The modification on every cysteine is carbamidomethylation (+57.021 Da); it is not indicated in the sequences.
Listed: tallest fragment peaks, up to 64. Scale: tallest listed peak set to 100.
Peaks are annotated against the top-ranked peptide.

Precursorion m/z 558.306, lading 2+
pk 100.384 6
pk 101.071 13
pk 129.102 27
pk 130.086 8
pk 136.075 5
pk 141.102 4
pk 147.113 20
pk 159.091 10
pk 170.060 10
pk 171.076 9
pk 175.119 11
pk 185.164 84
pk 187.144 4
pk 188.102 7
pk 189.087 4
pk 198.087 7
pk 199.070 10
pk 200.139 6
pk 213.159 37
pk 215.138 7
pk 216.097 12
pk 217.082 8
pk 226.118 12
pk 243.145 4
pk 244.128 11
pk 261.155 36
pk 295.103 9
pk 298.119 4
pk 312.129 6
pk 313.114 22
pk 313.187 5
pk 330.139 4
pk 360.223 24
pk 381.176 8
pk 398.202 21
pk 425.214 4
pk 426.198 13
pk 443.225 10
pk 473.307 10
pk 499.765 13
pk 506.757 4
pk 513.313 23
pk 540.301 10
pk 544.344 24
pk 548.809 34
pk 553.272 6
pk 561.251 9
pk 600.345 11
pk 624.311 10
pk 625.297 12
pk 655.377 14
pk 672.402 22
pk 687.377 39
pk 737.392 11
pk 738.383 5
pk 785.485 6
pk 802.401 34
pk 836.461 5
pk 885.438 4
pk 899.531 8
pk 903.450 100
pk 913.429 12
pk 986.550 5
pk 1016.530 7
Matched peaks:
- 101.071: immonium Q
- 175.119: y1
- 185.164: a2
- 213.159: b2
- 443.225: y8-18^2
- 499.765: y9-18^2
- 513.313: y4
- 600.345: y5
- 687.377: y6
- 802.401: y7
- 885.438: y8-18
- 903.450: y8
- 1016.530: y9
Possible identities:
1. VLTDSSPQLR (0.99)
Modified residues: none
Elemental formula: C47H82N14O17
Calculated monoisotopic mass: 1114.5982 Da
Matched intensity: 41%
Bonds covered: 7 of 9
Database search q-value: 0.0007
From protein: Protein kinase domain-containing protein (AXG93_4831s1110, A0A176WAA8)
Residues: 512-521
Protein's organism: Marchantia polymorpha
Observed mass: 1114.597 Da
Order not shown by the fragments: P7-L9

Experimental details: Taxonomy: Marchantia polymorpha. Experimental condition: run type: fraction series; material: thallus with rhizoids; pooled conditions: Tak-1, Tak-2, Mpfer-1, Mpmri-1; extract: strong cation exchange fractionation; fraction: SCX fraction 5. The digestion used trypsin. The peptide ions were fragmented by HCD; the mass spectrometer was Q Exactive Plus.